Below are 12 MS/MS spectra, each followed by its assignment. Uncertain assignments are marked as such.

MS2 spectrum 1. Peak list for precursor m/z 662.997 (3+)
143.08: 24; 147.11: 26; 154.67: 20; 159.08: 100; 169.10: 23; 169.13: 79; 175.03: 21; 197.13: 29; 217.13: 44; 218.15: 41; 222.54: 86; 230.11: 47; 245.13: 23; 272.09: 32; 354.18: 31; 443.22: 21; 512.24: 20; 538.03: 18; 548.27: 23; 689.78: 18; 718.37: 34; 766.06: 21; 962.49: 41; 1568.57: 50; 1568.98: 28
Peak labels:
mz,ion
147.11,y1 +K
218.15,y2 +A
548.27,y5 +NTD
718.37,y7 +AV
962.49,y9 +PF
159.08,b2 +SA
230.11,b3 +A
443.22,b6 +AAA
354.18,b5-H2O
143.08,internal AA
169.10,internal AP
169.13,internal PV-CO
197.13,internal PV
217.13,internal PF-CO
245.13,internal PF
512.24,internal PVEAD
Sequence: SAAAAAAPVEADPFAVNTDAK
How sure: fairly high, 90%

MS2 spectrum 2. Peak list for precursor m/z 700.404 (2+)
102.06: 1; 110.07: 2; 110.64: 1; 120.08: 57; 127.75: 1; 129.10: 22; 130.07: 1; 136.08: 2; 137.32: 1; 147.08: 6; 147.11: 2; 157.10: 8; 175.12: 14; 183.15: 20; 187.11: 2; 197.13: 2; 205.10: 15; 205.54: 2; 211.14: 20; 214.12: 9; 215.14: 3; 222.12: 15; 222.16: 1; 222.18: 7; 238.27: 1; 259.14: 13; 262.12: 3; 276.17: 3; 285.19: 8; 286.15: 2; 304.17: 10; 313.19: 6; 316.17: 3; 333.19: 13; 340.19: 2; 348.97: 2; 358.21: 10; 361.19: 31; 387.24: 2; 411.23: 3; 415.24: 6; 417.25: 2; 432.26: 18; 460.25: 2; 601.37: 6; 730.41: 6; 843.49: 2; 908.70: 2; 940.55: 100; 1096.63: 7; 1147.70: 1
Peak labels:
mz,ion
175.12,y1 +R
417.25,y3 +IE
601.37,y5 +AI
730.41,y6 +E
940.55,y8 +PL
157.10,b2 +GV
304.17,b3 +F
361.19,b4 +G
460.25,b5 +V
286.15,b3-H2O
129.10,a2
276.17,a3
333.19,a4
432.26,a5
183.15,internal PL-CO
197.13,internal VP
205.10,internal FG
211.14,internal PL
340.19,internal PLE
411.23,internal PLEA
102.06,immonium E
120.08,immonium F
Sequence: GVFGVPLEAIIER
How sure: high, 99%

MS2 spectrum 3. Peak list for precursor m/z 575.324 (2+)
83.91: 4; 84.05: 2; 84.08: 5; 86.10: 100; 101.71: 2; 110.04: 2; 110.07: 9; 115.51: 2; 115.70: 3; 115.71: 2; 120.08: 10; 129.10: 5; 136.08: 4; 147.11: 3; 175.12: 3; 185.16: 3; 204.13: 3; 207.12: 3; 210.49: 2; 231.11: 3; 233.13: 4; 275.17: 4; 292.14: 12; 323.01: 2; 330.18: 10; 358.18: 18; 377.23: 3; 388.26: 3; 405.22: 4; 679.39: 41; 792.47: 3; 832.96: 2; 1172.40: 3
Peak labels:
mz,ion
147.11,y1 +K
204.13,y2 +G
275.17,y3 +A
388.26,y4 +I
679.39,y7 +PGH
792.47,y8 +L
358.18,b3 +[Gln->pyro-Glu]-QFV
129.10,y1-H2O
84.05,a1
231.11,a2
330.18,a3
292.14,internal PGH
405.22,internal LPGH
84.08,immonium K-NH3
86.10,immonium L/I
110.07,immonium H
120.08,immonium F
Sequence: [Gln->pyro-Glu]-QFVLPGHIAGK
How sure: high, 99%

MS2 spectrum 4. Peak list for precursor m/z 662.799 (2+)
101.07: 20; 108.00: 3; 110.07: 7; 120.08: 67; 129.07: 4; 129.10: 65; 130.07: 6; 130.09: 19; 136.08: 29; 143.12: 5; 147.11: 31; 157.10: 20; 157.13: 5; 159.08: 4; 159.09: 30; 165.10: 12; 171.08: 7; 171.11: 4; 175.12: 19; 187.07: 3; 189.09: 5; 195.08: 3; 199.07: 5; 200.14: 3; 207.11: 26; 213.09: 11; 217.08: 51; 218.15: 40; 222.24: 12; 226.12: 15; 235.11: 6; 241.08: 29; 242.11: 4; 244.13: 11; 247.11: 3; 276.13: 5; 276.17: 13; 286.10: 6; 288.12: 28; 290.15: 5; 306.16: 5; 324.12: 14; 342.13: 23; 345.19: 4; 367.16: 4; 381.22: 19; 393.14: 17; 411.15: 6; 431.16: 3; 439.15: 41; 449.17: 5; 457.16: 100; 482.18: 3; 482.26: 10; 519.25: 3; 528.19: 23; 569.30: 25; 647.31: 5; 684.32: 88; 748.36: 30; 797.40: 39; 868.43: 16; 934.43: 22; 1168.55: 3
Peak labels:
mz,ion
147.11,y1 +K
218.15,y2 +A
381.22,y3 +Y
482.26,y4 +T
569.30,y5 +S
684.32,y6 +D
797.40,y7 +I
868.43,y8 +A
241.08,b2 +[Gln->pyro-Glu]-QE
342.13,b3 +T
457.16,b4 +D
528.19,b5 +A
129.10,y1-H2O
130.09,y1-NH3
200.14,y2-H2O
324.12,b3-H2O
439.15,b4-H2O
213.09,a2
159.08,internal DA-CO
171.08,internal ST-H2O
187.07,internal DA
189.09,internal ST
199.07,internal TD-H2O
207.11,internal YA-CO
217.08,internal TD
235.11,internal YA
288.12,internal TDA
101.07,immonium Q
136.08,immonium Y
Sequence: [Gln->pyro-Glu]-QETDAIDSTYAK
How sure: high, 99%

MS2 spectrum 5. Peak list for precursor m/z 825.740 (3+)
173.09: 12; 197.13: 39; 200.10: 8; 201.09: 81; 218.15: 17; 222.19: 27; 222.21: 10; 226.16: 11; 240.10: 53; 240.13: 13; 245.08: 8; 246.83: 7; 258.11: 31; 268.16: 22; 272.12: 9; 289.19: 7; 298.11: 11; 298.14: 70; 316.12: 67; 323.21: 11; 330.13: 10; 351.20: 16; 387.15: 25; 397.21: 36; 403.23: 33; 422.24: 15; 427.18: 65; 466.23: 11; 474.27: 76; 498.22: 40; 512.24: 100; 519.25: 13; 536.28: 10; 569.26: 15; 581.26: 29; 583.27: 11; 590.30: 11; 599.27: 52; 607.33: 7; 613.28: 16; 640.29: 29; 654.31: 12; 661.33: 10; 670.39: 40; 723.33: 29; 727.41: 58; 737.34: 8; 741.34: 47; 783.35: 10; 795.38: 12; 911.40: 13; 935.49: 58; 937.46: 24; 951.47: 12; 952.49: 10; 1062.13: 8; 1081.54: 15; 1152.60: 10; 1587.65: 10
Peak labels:
mz,ion
218.15,y2 +AK
289.19,y3 +A
403.23,y4 +N
474.27,y5 +A
670.39,y7 +PV
727.41,y8 +G
1152.60,y12
240.13,b3 +AAP
569.26,b6 +AEE
640.29,b7 +A
741.34,b8 +T
937.46,b10 +PV
935.49,y10-NH3
661.33,y14-NH3++
723.33,b8-H2O
258.11,internal DAA
272.12,internal AAE
298.11,internal AED-H2O
298.14,internal PAE
316.12,internal AED
330.13,internal AEE
351.20,internal PGPV
387.15,internal AEDA
397.21,internal PVAE
422.24,internal PGPVA
427.18,internal PAEE
498.22,internal PAEEA
512.24,internal PVAED
536.28,internal PGPVAN
583.27,internal PVAEDA
599.27,internal PAEEAT
Sequence: AAPAEEATPVAEDAAEQPGPVANAAK
How sure: fairly high, 90%

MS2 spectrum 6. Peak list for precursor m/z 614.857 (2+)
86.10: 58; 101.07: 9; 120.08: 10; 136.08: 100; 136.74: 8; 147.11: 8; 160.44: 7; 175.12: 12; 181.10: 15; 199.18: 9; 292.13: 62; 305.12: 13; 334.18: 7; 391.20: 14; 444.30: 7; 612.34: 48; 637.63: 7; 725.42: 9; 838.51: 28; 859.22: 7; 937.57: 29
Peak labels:
mz,ion
175.12,y1 +R
612.34,y6
725.42,y7 +L
838.51,y8 +L
937.57,y9 +V
292.13,b2 +YQ
391.20,b3 +V
86.10,immonium L/I
101.07,immonium Q
136.08,immonium Y
Sequence: YQVLLPSGPVR
How sure: high, 99%

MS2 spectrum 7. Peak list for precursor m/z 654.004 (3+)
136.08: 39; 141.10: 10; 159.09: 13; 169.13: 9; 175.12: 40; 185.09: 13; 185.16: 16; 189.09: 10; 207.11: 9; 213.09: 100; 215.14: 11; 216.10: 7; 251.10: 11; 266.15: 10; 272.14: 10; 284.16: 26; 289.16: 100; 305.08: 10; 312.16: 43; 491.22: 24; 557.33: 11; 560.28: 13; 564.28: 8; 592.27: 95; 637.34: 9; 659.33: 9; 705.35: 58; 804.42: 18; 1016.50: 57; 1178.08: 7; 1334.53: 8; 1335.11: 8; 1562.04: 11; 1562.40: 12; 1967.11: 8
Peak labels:
mz,ion
175.12,y1 +R
289.16,y2 +N
491.22,y4 +SD
592.27,y5 +T
705.35,y6 +I
804.42,y7 +V
1016.50,y9 +PD
189.09,b2 +TS
272.14,y2-NH3
284.16,b3-H2O
185.09,internal PD-CO
213.09,internal PD
215.14,internal IT
216.10,internal SQ
312.16,internal PDV
Sequence: TSLSQIGSVAPDVITSDNR
How sure: fairly high, 90%

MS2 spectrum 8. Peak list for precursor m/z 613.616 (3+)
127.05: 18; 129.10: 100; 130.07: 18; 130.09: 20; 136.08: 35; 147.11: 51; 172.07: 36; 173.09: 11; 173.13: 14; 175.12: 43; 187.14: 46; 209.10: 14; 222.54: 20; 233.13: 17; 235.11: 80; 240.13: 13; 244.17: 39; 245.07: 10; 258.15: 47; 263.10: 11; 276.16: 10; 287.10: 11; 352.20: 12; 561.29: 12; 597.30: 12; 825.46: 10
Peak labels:
mz,ion
147.11,y1 +K
276.16,y2 +E
561.29,y5 +GID
172.07,b2 +GN
287.10,b3 +D
129.10,y1-H2O
130.09,y1-NH3
258.15,y2-H2O
Sequence: GNDVHAHVSTMEGIDEK
How sure: fairly high, 90%

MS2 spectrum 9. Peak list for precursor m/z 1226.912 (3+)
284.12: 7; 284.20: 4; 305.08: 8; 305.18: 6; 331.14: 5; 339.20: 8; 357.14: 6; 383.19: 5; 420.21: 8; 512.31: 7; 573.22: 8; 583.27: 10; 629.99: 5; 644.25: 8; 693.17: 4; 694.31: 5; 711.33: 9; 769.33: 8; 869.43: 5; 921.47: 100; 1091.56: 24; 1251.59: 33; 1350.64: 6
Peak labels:
mz,ion
305.18,y3 +ASK
420.21,y4 +D
583.27,y5 +Y
711.33,y6 +Q
921.47,y8 +PI
1091.56,y10 +GL
694.31,y6-NH3
1350.64,y25-H2O++
284.12,internal PEG
331.14,internal C[Carbamidomethyl]GL
339.20,internal PIQ
357.14,internal PSGD
383.19,internal PEGV
573.22,internal PSGDTD
Sequence: AGDSFPEGVTFTYVAPSGDTDLTVC[Carbamidomethyl]GLPIQYDASK
How sure: low, 60%
Other possibilities: anything else (low, 40%)

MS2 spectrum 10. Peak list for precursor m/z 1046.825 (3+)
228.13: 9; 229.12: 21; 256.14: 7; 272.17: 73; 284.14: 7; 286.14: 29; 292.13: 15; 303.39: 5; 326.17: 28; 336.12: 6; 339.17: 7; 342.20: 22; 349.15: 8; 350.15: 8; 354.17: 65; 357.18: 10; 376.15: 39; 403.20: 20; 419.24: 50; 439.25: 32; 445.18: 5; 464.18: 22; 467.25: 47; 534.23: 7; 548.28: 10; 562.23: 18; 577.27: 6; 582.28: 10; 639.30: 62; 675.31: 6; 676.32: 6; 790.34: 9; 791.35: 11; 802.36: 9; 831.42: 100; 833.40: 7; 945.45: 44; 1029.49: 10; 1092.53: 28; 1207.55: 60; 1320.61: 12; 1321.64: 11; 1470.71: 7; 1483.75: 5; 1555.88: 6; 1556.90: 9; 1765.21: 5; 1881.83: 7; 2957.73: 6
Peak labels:
mz,ion
272.17,y2 +PR
419.24,y3 +F
548.28,y4 +E
831.42,y6 +PW
945.45,y7 +N
1092.53,y8 +F
1207.55,y9 +D
354.17,b3 +[Gln->pyro-Glu]-QEI
467.25,b4 +I
582.28,b5 +D
639.30,b6 +G
802.36,b7 +Y
1029.49,b9 +QV
326.17,a3
439.25,a4
228.13,internal QV
229.12,internal ID
256.14,internal PW-CO
284.14,internal PW
286.14,internal IDG
292.13,internal YQ
336.12,internal DGY
339.17,internal QVE-H2O
342.20,internal IID
350.15,internal YW
357.18,internal QVE
376.15,internal PDY
464.18,internal DGYQ
675.31,internal PDYWL
790.34,internal PDYWLD
Sequence: [Gln->pyro-Glu]-QEIIDGYQVEVPDYWLDFNPWEFPR
How sure: high, 99%

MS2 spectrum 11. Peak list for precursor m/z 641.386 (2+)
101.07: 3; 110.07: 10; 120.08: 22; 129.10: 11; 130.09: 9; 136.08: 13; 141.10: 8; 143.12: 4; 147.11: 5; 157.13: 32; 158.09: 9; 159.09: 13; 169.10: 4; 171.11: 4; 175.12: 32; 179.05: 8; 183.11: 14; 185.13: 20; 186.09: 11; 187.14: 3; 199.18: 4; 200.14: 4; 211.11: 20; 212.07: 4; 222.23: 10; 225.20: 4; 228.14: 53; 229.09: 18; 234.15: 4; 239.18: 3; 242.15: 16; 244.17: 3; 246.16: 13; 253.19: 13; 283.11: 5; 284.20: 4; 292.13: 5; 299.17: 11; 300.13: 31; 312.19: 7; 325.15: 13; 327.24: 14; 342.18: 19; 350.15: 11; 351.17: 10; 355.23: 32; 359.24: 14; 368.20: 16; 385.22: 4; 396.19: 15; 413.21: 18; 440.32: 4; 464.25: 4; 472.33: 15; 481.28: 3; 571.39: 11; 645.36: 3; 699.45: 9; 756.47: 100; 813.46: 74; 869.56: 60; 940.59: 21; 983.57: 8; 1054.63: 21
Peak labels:
mz,ion
175.12,y1 +R
246.16,y2 +A
359.24,y3 +L
472.33,y4 +L
571.39,y5 +V
699.45,y6 +Q
756.47,y7 +G
869.56,y8 +L
940.59,y9 +A
1054.63,y10 +N
228.14,b2 +IN
342.18,b3 +N
413.21,b4 +A
158.09,y1-NH3
211.11,b2-NH3
325.15,b3-NH3
396.19,b4-NH3
200.14,a2
385.22,a4
143.12,internal LG-CO
157.13,internal AL-CO
171.11,internal LG
185.13,internal AL
186.09,internal NA
229.09,internal NN
242.15,internal ALG
299.17,internal NAL
300.13,internal NNA
101.07,immonium Q
Sequence: INNALGQVLLAR
How sure: high, 99%

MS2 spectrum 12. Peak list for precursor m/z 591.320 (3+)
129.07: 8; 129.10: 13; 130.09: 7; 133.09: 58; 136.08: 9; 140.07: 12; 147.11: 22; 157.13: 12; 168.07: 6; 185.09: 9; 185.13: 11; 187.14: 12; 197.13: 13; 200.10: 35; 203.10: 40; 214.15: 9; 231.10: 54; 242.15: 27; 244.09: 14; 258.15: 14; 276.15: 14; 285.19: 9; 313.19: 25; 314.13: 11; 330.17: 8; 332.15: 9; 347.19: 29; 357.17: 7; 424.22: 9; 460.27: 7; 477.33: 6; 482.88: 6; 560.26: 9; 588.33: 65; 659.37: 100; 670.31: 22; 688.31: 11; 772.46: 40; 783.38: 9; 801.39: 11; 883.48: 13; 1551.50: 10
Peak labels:
mz,ion
147.11,y1 +K
276.15,y2 +E
347.19,y3 +A
460.27,y4 +L
588.33,y6 +GA
659.37,y7 +A
772.46,y8 +L
231.10,b2 +TE
332.15,b3 +T
560.26,b5 +ID
688.31,b6 +Q
801.39,b7 +L
129.10,y1-H2O
130.09,y1-NH3
258.15,y2-H2O
330.17,y3-NH3
883.48,y9-NH3
314.13,b3-H2O
670.31,b6-H2O
783.38,b7-H2O
203.10,a2
129.07,internal AG
157.13,internal LA-CO
185.13,internal LA
200.10,internal AQ
214.15,internal QL-CO
242.15,internal QL
244.09,internal DQ
313.19,internal QLA
357.17,internal IDQ
Sequence: TETIDQLAQLAGALAEK
How sure: high, 99%

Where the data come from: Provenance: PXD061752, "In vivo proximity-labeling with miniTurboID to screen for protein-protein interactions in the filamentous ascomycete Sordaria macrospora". Biological source: Sordaria macrospora. Enzymatic digestion was performed using trypsin. What were the spectra measured on? Q Exactive HF. The software merged each recognised isotope cluster into one peak at charge 1.